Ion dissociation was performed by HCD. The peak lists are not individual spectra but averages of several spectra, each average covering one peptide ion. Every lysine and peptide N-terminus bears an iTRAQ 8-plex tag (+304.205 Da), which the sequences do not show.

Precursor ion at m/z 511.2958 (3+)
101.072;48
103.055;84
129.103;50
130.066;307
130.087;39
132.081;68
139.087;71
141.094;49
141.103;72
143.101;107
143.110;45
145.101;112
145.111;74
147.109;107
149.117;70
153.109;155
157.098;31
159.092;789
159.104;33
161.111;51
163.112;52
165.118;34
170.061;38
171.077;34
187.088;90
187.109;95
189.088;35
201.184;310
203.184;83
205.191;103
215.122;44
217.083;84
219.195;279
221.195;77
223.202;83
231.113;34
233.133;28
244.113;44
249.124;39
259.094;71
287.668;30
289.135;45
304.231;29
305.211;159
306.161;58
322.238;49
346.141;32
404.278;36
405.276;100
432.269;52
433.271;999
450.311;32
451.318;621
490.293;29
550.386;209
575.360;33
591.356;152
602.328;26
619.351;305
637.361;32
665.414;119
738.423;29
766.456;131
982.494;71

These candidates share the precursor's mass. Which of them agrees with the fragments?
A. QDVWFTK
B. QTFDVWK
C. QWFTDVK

Best fit: C
Count of matched b and y ions: 2 for A, 2 for B and 7 for C.

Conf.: almost certain
Peak labels: 433.271 b1+ | 159.092 imm(W) | 451.318 y1+ | 619.351 b2+ | 550.386 y2+ | 305.211 whole tag | 591.356 a2+ | 766.456 y4+ | 665.414 y3+ | 405.276 a1+ | 217.083 int(TD) | 982.494 b5+ | 101.072 imm(Q) | 249.124 int(FT) | 189.088 int(TD-CO) | 231.113 int(FT-H2O) | 738.423 a3+ | 602.328 b2-NH3+